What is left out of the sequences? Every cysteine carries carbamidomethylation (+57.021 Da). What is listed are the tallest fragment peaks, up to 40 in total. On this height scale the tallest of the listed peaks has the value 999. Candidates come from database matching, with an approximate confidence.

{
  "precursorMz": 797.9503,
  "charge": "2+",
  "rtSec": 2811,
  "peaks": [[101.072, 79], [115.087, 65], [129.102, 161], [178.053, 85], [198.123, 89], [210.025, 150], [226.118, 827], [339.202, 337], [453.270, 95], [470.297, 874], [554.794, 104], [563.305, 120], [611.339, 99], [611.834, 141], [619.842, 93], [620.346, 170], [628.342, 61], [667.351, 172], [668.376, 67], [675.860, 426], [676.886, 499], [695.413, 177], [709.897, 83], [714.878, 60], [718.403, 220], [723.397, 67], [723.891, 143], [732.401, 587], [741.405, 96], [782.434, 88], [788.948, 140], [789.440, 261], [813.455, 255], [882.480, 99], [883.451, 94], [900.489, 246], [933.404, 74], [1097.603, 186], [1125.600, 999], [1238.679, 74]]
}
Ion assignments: 470.30 is y4, 695.41 is y6, 782.43 is y7, 676.89 is y13++, 741.41 is y14++, 628.34 is b6, 813.46 is b8, 900.49 is b9, 1125.60 is b11, 563.31 is b11++, 611.83 is b12++, 675.86 is b13++, 732.40 is b14++, 453.27 is y4-NH3, 668.38 is y13-NH3++, 667.35 is b7-H2O, 882.48 is b9-H2O, 554.79 is b11-NH3++, 723.40 is b14-H2O++, 723.89 is b14-NH3++, 1097.60 is a11, 788.95 is precursor-H2O++, 789.44 is precursor-NH3++, 198.12 is internal-PQ-CO, 226.12 is internal-PQ, 339.20 is internal-PQL, 101.07 is Q immonium
First choice: IEARASGKSPQPQLL
How sure: secure
Competing matches: none found
Mods: none
Chemical formula: C69H119N21O22
Theoretical neutral mass: 1593.8839 Da
Precursor error: +1.4 ppm
Matched intensity: 83%
Bonds covered: 9 of 14
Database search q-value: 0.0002
Protein match: Leucine--tRNA ligase, mitochondrial (LARS2, Q15031)
Taxon: Homo sapiens
Residues whose order the peaks leave open: A3-S6, G7-K8, P10-Q11

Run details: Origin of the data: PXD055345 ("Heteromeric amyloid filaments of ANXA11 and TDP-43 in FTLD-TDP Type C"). The sample was obtained from Homo sapiens. Digestion protease: chymotrypsin. Data were collected with HCD fragmentation on Q Exactive Plus.